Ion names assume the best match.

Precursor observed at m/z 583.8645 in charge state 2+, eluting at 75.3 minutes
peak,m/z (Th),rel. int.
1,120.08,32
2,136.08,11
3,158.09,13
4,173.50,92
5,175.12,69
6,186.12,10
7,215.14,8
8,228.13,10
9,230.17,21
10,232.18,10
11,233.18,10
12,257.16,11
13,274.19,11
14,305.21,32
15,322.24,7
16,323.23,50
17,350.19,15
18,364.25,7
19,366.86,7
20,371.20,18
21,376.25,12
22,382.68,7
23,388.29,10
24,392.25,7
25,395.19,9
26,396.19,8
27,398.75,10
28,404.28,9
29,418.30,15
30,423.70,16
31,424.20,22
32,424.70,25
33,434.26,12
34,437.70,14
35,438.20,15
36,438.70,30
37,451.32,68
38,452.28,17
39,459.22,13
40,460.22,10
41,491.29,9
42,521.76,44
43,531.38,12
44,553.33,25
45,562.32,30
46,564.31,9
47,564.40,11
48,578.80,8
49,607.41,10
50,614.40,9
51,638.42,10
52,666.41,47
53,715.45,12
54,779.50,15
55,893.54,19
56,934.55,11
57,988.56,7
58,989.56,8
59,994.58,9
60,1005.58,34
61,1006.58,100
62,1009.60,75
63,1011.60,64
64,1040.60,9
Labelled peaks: y1 +R at 175.12; y2 +V at 274.19; y5 +ILN at 614.40; y6 +T at 715.45; b1 +(tmtpro)-F at 452.28; b2 +T at 553.33; b3 +I at 666.41; b4 +L at 779.50; b5 +N at 893.54; y1-NH3 at 158.09; y2-NH3 at 257.16; y3-NH3 at 371.20; a3 at 638.42; Imm-F at 120.08; cleaved tag at 305.21
Hits: {"(tmtpro)-FTILNVR": "99%"}
Chemical formula: C48[13C]7H92N12[15N]2O13 | Intensity explained: 25% | Bonds covered: 6 of 6 | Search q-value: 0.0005 | Taxon: Rattus norvegicus | Observed mass: 1165.714 Da

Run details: Sample from Rattus norvegicus. Sample details: material: whole brain. Protease used: trypsin. MS2 spectra: HCD, acquired on Orbitrap Fusion.